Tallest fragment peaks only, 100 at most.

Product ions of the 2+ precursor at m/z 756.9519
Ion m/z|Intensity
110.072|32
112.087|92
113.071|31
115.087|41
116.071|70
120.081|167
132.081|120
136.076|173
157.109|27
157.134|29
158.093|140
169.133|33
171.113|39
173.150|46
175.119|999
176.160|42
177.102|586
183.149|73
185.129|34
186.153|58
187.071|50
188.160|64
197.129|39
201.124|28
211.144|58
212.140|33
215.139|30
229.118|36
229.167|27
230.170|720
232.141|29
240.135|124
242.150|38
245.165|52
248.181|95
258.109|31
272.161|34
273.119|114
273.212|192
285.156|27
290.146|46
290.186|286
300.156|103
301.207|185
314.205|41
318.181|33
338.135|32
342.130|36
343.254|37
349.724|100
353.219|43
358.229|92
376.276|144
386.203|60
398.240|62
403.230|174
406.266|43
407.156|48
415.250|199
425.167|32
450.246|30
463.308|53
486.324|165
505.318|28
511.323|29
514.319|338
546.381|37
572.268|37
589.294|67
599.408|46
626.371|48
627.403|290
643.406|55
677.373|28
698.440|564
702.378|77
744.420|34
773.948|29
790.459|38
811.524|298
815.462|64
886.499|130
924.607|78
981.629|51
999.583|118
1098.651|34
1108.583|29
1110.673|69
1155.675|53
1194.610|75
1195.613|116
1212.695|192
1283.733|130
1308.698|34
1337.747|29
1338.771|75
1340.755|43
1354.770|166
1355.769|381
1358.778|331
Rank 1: [+229.1629]-AGGVIAILGELDR (very strong, 99%)
Mods: a TMT 6/10/11-plex tag on the N-terminus; Monoisotopic mass: 1511.8874 Da; Matched intensity: 56%; Bond coverage: 12 of 12; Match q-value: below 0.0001; Stretches of unproven order: none
What each peak is: 175.119 is y1 | 290.146 is y2 | 403.230 is y3 | 589.294 is y5 | 702.378 is y6 | 815.462 is y7 | 886.499 is y8 | 999.583 is y9 | 1098.651 is y10 | 1155.675 is y11 | 1212.695 is y12 | 301.207 is b1 | 358.229 is b2 | 415.250 is b3 | 514.319 is b4 | 627.403 is b5 | 698.440 is b6 | 811.524 is b7 | 924.607 is b8 | 981.629 is b9 | 1110.673 is b10 | 1338.771 is b12 | 157.109 is y1-H2O | 158.093 is y1-NH3 | 273.119 is y2-NH3 | 386.203 is y3-NH3 | 572.268 is y5-NH3 | 273.212 is a1 | 486.324 is a4 | 599.408 is a5 | 157.134 is IA-CO internal | 171.113 is LG internal | 185.129 is IA internal | 187.071 is GE internal | 201.124 is LD-CO internal | 229.118 is LD internal | 300.156 is LGE internal | 112.087 is imm. R-NH3 | 230.170 is cleaved tag

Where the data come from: Sample source (organism): Synechococcus elongatus PCC 7942 = FACHB-805. Proteomic analysis of a Synechococcus elongatus PCC 7942 strain engineered for inducible sucrose secretion, to see how sucrose export changes the proteome. Samples were TMT-labelled and pooled, so the single run holds several conditions mixed together. Conditions of this sample: strain: PCC 7942. Digestion protease: trypsin. For these measurements the instrument was Q Exactive HF.